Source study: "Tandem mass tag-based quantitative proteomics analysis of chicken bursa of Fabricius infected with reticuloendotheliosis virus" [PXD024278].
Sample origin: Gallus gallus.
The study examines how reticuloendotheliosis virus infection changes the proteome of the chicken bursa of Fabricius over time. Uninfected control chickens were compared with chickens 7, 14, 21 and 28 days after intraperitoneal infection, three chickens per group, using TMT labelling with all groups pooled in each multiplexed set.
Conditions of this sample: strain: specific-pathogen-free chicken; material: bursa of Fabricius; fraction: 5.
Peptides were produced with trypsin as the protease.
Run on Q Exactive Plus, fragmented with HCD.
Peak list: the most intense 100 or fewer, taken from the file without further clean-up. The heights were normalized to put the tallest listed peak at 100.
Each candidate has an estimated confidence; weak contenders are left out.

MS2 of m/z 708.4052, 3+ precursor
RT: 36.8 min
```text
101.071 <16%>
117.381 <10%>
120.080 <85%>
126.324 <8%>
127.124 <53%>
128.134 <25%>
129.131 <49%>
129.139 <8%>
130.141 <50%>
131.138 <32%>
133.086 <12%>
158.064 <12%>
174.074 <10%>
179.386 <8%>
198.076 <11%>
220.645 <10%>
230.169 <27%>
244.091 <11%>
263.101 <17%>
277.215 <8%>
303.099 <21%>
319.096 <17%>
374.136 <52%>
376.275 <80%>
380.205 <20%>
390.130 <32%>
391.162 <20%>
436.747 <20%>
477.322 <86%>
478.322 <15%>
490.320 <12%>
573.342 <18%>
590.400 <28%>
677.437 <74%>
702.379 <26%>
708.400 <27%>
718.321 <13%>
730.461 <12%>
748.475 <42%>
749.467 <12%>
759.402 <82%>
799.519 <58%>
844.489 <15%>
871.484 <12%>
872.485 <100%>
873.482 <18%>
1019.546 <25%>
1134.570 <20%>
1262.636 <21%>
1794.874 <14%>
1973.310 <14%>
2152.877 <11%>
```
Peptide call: [TMT6plex]-ELTEGLFDQLASLTK[TMT6plex] (confidence 0.99)
Precursor mass error: +0.5 ppm; Matched intensity: 72%; Backbone bonds with an ion: 12 of 14; Source protein: Leucine rich repeat containing 15 (LRRC15, A0A8V0YPS3); Position in protein: 160-174; Taxon: Gallus gallus
Annotated peaks: 101.071: imm Q; 120.080: imm F; 127.124: reporter ion; 128.134: reporter ion; 129.131: reporter ion; 129.139: reporter ion; 130.141: reporter ion; 131.138: reporter ion; 230.169: tag ion; 244.091: int. DQ; 263.101: int. FD; 376.275: y1; 477.322: y2; 478.322: y2 isotope; 573.342: b3; 590.400: y3; 677.437: y4; 702.379: b4; 708.400: precursor^3; 730.461: y5-H2O; 748.475: y5; 759.402: b5; 844.489: a6; 872.485: b6; 873.482: b6 isotope; 1019.546: b7; 1134.570: b8; 1262.636: b9